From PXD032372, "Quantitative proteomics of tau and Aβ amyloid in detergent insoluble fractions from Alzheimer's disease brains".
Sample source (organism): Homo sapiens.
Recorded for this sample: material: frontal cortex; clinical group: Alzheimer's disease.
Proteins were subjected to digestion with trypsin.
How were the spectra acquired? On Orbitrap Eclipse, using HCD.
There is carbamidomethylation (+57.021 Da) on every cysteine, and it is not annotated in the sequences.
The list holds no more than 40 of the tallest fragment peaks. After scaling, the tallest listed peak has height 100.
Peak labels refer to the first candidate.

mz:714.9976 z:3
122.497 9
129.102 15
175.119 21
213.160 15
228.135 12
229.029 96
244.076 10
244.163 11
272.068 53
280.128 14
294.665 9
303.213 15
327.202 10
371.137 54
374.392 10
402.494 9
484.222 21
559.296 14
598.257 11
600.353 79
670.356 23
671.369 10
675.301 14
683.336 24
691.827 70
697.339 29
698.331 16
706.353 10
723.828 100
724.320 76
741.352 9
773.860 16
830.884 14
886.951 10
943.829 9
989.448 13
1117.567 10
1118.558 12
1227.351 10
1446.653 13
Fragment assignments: y1 175.12, a2 244.08, b2 272.07, y2 303.21, internal VIN 327.20, b3 371.14, b4 484.22, b5 598.26, y5 670.36, y11++ 675.30, y12-CH4SO++ 691.83, b6 697.34, y12++ 723.83, y8 989.45, y12 1446.65
Candidates:
1) [-17.0265]-QCVINVPSLCGM[+15.9949]DHTEKR (confident, 99%)
Modified residues: cyclisation to pyroglutamate on the N-terminus and oxidation on M12 | Formula: C87H143N27O30S3 | Monoisotopic mass: 2141.9656 Da | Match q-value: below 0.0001 | Protein match: Protein kinase C alpha type (PRKCA, P17252) | Observed mass: 2141.971 Da